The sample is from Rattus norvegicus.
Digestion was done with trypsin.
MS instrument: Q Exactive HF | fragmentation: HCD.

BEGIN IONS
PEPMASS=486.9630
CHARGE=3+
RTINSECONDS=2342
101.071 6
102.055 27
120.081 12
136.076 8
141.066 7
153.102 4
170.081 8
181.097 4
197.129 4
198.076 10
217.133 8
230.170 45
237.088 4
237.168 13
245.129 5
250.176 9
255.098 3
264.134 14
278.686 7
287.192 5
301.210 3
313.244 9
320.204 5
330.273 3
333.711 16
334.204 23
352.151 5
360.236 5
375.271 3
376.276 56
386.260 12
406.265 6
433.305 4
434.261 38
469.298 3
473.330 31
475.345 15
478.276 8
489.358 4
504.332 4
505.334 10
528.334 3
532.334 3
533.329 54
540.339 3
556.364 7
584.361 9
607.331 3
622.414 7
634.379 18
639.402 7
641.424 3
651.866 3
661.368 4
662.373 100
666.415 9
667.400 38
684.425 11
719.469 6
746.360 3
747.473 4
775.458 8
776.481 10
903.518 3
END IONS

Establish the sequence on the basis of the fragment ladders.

Precursor record: m/z 486.9630 | charge 3+ | neutral mass 1457.867 Da.

The y ions, taken from the C-terminus, build up from water plus a proton (19.018):
y1 376.276: +357.258 = K(+229.16)
y2 473.330: +97.054 = P
y3 556.364: +83.034 = T(-18.01)
y4 684.425: +128.061 = Q
Delta mass, final y ion to intact peptide (MH+): 774.45 = a gap (residues unknown)

The b-ion series, read from the N-terminus, with a start of 1.007 (one proton):
b1 287.192: +286.185 = G with the terminal +229.16
b2 434.261: +147.069 = F
b3 533.329: +99.068 = V
b4 662.373: +129.044 = E
b5 775.458: +113.085 = L/I
b6 903.518: +128.060 = Q
Subtract the last b ion from the whole peptide (MH+, less water): 537.35 = a gap (residues unknown)

The matched peptide reads [+229.1629]-GFVEIQT[-18.0106]PK[+229.1629] and has a calculated mass of 1457.865 Da. These steps cannot tell L from I.

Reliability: 90%
Fragment annotation: y1 (376.28), y2 (473.33), y2^2+ (237.17), y3 (556.36), y3^2+ (278.69), y4 (684.43), b1 (287.19), b2 (434.26), b3 (533.33), b4 (662.37), b5 (775.46), b6 (903.52), y4-H2O (666.42), y4-NH3 (667.40), y4-H2O^2+ (333.71), y4-NH3^2+ (334.20), a2 (406.27), a3 (505.33), a4 (634.38), internal-T[-18.0106]P-CO (153.10), internal-T[-18.0106]P (181.10), imm(Q) (101.07), imm(E) (102.06), imm(F) (120.08), tag ion (230.17)